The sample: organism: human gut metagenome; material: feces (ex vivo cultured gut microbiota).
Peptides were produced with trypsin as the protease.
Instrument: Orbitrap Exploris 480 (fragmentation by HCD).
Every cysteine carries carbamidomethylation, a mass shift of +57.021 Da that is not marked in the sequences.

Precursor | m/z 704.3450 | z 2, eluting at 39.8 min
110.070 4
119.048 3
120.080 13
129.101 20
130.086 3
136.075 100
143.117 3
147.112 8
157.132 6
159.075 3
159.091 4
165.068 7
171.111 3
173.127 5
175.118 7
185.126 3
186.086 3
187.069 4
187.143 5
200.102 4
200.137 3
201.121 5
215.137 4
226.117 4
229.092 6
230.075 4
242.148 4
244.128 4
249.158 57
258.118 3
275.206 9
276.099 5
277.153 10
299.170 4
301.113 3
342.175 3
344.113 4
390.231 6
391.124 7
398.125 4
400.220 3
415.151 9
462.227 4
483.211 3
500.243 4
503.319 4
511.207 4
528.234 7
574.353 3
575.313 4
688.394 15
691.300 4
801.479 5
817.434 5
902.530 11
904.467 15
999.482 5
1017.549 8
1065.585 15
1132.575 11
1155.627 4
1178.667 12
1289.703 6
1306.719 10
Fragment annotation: 175.118 is y1, 276.099 is b2, 391.124 is b3, 400.220 is y7-H2O++, 462.227 is y4, 575.313 is y5, 688.394 is y6, 817.434 is y7, 904.467 is y8, 1017.549 is y9, 1132.575 is y10
Peptide: M(ox)QDLSELIESAR
Confidence: high
Calculated monoisotopic mass: 1406.6711 Da
Residues whose order the peaks leave open: M1-Q2, E9-A11